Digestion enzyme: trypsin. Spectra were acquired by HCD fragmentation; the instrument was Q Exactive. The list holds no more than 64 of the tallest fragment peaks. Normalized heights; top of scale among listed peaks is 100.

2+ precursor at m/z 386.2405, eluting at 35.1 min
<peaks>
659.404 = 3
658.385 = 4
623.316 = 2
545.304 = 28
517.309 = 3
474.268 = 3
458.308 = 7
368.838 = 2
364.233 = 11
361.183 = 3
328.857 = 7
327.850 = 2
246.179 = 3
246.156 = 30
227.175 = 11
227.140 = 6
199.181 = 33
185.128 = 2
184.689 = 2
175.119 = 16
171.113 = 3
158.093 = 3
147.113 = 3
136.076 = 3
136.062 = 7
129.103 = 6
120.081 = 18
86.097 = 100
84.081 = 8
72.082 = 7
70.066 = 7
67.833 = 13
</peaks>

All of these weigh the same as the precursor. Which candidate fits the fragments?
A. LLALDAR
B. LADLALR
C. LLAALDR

A, sequence LLALDAR. Matched b and y ions stand at 7 for A, 3 for B and 5 for C.

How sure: very high
Annotated peaks:
- immonium L/I, 86.097
- y1-17, 158.093
- y1, 175.119
- internal-LA, 185.128
- a2, 199.181
- b2, 227.175
- y2, 246.156
- y3, 361.183
- y4, 474.268
- y5, 545.304
- y6, 658.385